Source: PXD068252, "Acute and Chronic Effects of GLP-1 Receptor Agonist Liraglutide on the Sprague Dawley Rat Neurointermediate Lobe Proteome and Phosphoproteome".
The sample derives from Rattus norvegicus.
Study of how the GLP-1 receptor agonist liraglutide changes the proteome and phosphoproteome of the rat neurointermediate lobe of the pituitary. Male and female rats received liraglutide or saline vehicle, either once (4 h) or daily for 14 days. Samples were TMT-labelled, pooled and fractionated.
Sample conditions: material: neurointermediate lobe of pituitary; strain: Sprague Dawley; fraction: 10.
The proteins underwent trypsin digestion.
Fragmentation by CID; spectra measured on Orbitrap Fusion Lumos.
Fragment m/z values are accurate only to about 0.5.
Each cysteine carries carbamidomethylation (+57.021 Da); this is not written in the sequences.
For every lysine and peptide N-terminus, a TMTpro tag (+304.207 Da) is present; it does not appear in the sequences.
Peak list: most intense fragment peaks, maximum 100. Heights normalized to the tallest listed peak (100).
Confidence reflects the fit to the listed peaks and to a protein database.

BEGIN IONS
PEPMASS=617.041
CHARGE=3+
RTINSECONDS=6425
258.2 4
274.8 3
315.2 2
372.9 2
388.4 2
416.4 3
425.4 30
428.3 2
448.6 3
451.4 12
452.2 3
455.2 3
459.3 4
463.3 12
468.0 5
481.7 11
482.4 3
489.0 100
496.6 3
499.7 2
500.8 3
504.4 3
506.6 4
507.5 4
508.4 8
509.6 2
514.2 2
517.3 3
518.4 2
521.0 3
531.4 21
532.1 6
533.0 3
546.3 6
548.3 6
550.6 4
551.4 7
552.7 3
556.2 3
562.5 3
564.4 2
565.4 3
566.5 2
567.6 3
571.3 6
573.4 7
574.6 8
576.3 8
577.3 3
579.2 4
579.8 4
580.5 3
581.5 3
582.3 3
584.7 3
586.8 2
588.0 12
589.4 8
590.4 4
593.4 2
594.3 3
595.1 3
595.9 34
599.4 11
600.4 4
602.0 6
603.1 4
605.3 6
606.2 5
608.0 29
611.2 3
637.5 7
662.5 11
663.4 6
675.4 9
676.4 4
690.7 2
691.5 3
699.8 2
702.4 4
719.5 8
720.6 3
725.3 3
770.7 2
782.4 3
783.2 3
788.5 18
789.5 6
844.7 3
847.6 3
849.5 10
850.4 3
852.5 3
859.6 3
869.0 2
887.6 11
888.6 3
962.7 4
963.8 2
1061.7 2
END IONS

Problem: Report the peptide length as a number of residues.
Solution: Length: 14 residues.

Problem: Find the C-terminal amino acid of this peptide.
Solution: Residue: leucine or isoleucine (L/I).

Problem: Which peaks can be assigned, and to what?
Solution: 425.4 is b(5)++, 531.4 is b(2), 788.5 is y(7), 463.3 is y(4), 588.0 is b(8)++, 887.6 is y(8), 849.5 is b(5), 675.4 is y(6), 576.3 is y(5), 789.5 is y(7) M+1, 676.4 is y(6) M+1, 962.7 is b(6), 702.4 is b(4), 888.6 is y(8) M+1, 577.3 is y(5) M+1, 850.4 is b(5) M+1, 1061.7 is b(7), 963.8 is b(6) M+1

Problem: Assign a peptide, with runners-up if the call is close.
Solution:
1. LLGNM(ox)IVIVLGHHL (prob. 0.99)